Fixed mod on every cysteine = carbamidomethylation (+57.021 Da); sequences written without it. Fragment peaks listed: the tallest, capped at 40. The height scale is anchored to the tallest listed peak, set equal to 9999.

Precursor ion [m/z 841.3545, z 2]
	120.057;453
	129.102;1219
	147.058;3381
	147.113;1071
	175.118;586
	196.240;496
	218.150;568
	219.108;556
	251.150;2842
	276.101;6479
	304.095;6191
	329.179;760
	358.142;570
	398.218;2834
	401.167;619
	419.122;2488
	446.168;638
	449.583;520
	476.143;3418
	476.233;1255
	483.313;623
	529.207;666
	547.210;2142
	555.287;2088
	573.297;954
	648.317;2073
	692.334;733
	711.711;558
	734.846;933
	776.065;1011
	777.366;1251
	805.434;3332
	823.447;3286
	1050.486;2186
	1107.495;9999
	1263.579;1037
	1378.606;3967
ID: (+43.01)-MEDGVGCLETAEEAK (more likely than not)
Marked peaks: [(1107.495, "y10"), (276.101, "a2"), (304.095, "b2"), (1378.606, "y13"), (476.143, "b4"), (147.058, "a1"), (419.122, "b3"), (1050.486, "y9"), (648.317, "y6"), (476.233, "y4"), (777.366, "y7"), (129.102, "y1-H2O"), (147.113, "y1"), (1263.579, "y12"), (329.179, "y3-H2O"), (401.167, "internal EDGV"), (218.150, "y2")]

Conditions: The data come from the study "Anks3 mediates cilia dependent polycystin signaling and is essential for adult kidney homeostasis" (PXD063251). Sample species: Mus musculus. Conditions of this sample: strain: Pkd1 flox/flox; Pax8rtTA; TetOCre; material: primary kidney cell culture; extract: anti-Anks3 immunoprecipitate, 75 kDa gel band. The proteins had been digested by trypsin. Data were collected on Q Exactive Plus.